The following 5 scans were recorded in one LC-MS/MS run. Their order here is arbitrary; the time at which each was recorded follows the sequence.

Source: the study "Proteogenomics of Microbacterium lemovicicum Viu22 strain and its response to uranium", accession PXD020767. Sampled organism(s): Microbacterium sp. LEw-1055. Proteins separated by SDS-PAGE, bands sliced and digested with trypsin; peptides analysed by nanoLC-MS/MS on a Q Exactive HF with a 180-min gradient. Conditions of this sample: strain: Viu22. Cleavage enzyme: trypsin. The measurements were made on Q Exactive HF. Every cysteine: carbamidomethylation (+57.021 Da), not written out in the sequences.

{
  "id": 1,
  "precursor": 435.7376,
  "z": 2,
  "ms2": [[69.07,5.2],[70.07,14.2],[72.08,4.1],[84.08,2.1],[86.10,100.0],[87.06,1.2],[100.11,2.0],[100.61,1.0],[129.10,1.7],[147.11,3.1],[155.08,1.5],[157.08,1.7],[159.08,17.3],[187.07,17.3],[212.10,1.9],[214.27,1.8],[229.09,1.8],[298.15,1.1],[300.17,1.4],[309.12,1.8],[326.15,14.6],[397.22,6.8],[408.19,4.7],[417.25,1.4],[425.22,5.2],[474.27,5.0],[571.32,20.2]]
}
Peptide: DAIPGGNVK 0.99
What each peak is:
imm. P	70.07
imm. V	72.08
imm. K-NH3	84.08
imm. L/I	86.10
imm. N	87.06
y1-H2O	129.10
y1	147.11
internal-PG	155.08
a2	159.08
b2	187.07
internal-PGG	212.10
internal-GGN	229.09
internal-PGGN	326.15
y4	417.25
internal-PGGNV	425.22
y5	474.27
y6	571.32
RT: 29.5 min

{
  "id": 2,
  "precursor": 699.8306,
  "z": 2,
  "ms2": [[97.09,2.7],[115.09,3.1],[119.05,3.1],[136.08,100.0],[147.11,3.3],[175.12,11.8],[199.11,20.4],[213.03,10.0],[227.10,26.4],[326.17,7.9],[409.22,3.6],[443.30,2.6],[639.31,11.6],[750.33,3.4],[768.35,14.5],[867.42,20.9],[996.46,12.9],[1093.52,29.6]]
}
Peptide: AAYPEVETEYAR 0.99
What each peak is:
a2	115.09
imm. Y	136.08
y1	175.12
internal-PE-CO	199.11
internal-PE	227.10
internal-PEV	326.17
y3	409.22
y5	639.31
y6	768.35
y7	867.42
y8	996.46
y9	1093.52
RT: 54.0 min

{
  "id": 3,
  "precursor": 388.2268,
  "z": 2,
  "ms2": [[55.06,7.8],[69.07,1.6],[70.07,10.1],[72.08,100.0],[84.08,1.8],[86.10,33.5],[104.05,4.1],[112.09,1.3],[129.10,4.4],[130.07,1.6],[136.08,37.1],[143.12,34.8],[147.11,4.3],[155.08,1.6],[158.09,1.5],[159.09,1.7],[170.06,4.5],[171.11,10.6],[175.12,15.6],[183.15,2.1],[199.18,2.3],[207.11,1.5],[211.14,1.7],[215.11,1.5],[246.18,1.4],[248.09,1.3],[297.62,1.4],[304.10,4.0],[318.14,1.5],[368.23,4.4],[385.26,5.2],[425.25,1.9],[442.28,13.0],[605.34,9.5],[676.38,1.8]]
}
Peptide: VAYGPLR 0.99
What each peak is:
imm. P	70.07
imm. V	72.08
imm. L/I	86.10
imm. R-NH3	112.09
imm. Y	136.08
a2	143.12
internal-GP	155.08
y1-NH3	158.09
b2	171.11
y1	175.12
internal-PL-CO	183.15
internal-PL	211.14
y3-NH3	368.23
y3	385.26
y4-NH3	425.25
y4	442.28
y5	605.34
y6	676.38
RT: 41.6 min

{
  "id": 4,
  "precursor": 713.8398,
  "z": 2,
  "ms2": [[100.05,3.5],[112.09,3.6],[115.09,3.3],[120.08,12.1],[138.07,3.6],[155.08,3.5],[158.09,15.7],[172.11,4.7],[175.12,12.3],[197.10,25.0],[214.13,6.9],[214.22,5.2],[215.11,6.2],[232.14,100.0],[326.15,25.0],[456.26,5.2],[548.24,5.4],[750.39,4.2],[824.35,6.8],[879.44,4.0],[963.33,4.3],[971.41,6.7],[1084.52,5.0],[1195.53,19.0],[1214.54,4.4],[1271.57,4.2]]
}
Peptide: GREIFFENSDGR 0.99
What each peak is:
imm. R-NH3	112.09
imm. F	120.08
y1-NH3	158.09
y1	175.12
b2-NH3	197.10
b2	214.13
y2-NH3	215.11
y2	232.14
b3-NH3	326.15
b4	456.26
y5	548.24
b6	750.39
y7	824.35
b7	879.44
y8	971.41
y9	1084.52
b10	1195.53
RT: 49.7 min

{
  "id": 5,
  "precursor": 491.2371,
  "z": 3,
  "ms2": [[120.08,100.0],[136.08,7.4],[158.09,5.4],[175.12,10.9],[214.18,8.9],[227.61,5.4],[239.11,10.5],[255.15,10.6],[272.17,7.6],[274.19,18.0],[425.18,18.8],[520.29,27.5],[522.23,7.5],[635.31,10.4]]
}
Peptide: THGEPPAFDFTPR 0.99
What each peak is:
imm. F	120.08
y1-NH3	158.09
y1	175.12
b2	239.11
y2-NH3	255.15
y2	272.17
b4	425.18
y4	520.29
b5	522.23
y5	635.31
RT: 59.9 min